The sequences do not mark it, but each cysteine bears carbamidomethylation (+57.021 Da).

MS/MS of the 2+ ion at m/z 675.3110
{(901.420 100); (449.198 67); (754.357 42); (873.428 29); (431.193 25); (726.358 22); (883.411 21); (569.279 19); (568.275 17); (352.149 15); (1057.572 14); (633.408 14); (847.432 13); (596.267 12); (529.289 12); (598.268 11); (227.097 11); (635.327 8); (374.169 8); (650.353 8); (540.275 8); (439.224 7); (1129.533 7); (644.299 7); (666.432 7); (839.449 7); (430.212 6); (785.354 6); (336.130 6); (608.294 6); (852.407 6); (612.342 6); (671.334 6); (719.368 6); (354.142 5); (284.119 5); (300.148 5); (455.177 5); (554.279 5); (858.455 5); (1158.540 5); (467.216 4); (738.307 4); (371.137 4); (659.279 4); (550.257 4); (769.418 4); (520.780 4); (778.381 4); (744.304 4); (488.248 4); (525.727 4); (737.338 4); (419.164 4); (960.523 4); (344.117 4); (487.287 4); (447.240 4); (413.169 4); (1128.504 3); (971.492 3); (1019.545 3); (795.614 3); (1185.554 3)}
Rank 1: EHSTLWFPEGF
ID confidence: 99%
Modifications: none | Elemental formula: C65H84N14O18 | Protein match: Neurogenic locus notch homolog protein 3 (NOTCH3, Q9UM47) | Taxon: Homo sapiens | Neutral mass: 1348.607 Da | Order taken from the database: E1-S3, T4-L5, E9-F11
Fragment assignments: 901.420 -> b7 | 449.198 -> y4 | 754.357 -> b6 | 873.428 -> a7 | 431.193 -> y4-H2O | 726.358 -> a6 | 883.411 -> b7-H2O | 568.275 -> b5 | 352.149 -> y3 | 596.267 -> y5 | 374.169 -> int FPE | 540.275 -> a5 | 336.130 -> b3-H2O | 354.142 -> b3 | 550.257 -> b5-H2O | 488.248 -> int STLW | 447.240 -> int LWF

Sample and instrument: The biological material was derived from Homo sapiens. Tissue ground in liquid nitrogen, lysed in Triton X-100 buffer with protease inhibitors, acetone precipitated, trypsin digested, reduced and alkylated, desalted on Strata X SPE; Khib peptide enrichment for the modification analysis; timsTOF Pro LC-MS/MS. The peptides come from proteins digested with trypsin. Spectra from timsTOF Pro. Multiply charged fragments may be listed at their singly charged m/z, since the data were charge-deconvoluted.